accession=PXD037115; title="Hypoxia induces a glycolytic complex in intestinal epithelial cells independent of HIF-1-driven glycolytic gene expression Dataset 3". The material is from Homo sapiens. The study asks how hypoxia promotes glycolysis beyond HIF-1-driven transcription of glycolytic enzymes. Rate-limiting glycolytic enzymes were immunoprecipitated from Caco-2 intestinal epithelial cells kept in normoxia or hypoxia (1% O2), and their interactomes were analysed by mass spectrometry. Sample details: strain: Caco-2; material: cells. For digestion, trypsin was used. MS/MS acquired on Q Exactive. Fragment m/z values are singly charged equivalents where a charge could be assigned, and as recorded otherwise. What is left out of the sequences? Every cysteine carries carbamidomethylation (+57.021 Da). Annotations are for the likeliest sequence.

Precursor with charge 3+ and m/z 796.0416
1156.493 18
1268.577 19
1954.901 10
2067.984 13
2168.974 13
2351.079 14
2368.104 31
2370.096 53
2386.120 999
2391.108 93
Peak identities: 1156.493 (b_11), 2168.974 (b_21)
Proposed peptide: NEVEEGVSPSQPSMDGILDAIAK
Probability: 60%
Lower-ranked matches: something else, probability 40%
Precursor neutral mass: 2385.103 Da